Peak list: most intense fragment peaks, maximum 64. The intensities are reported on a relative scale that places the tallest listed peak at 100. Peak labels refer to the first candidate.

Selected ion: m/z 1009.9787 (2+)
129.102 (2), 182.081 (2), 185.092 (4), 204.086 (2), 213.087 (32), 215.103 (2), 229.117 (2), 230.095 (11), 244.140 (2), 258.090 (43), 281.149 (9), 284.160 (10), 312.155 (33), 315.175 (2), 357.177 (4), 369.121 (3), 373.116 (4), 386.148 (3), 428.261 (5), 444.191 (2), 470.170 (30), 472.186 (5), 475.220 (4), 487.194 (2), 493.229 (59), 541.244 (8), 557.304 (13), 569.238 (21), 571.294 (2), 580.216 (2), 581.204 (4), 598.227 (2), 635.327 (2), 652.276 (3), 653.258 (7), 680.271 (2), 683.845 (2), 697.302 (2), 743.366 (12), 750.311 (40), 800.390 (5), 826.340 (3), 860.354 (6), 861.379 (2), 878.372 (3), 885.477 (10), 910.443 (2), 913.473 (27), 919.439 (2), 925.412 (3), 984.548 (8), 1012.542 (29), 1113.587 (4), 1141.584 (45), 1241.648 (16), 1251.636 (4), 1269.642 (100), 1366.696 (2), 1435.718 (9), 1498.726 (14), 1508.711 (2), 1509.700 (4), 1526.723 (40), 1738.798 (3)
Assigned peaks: 182.081 y1, 185.092 int PD-CO, 213.087 int PD, 215.103 int DV, 229.117 int VE, 230.095 int PC[+57.0215]-CO, 244.140 b2, 258.090 int PC[+57.0215], 281.149 y2, 312.155 int PDV, 315.175 b3, 357.177 int VEQ, 373.116 int C[+57.0215]PD, 386.148 int QPC[+57.0215], 428.261 b4, 470.170 int PC[+57.0215]PD, 472.186 int C[+57.0215]PDV, 475.220 y4-H2O, 493.229 y4, 557.304 b5, 569.238 int PC[+57.0215]PDV, 571.294 b11^2, 635.327 b12^2, 653.258 y5, 683.845 b13^2, 743.366 b7, 750.311 y6, 800.390 b8, 860.354 y7-H2O, 878.372 y7, 885.477 a9, 913.473 b9, 919.439 b17^2, 984.548 a10, 1012.542 b10, 1113.587 a11, 1141.584 b11, 1241.648 a12, 1251.636 b12-H2O, 1269.642 b12, 1366.696 b13, 1498.726 a14, 1508.711 b14-H2O, 1509.700 b14-NH3, 1526.723 b14, 1738.798 b16
Putative IDs: {"SRALEGEGIVEQPC[+57.0215]PDVY": "very strong"}
Modified residues: carbamidomethylation on C14
Molecular formula: C86H135N23O31S
Theoretical neutral mass: 2017.9415 Da
Mass error: +0.7 ppm
Explained intensity: 91%
Bonds covered: 14 of 17
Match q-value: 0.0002
Protein match: Multifunctional procollagen lysine hydroxylase and glycosyltransferase LH3 (PLOD3, O60568)
Organism: Homo sapiens
Measured neutral mass: 2017.943 Da

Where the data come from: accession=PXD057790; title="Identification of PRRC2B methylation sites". The sample under study is from Homo sapiens. Recorded for this sample: strain: HEK 293T; extract: chymotrypsin digest. The enzyme used for digestion was chymotrypsin. MS2 spectra: HCD, acquired on Q Exactive.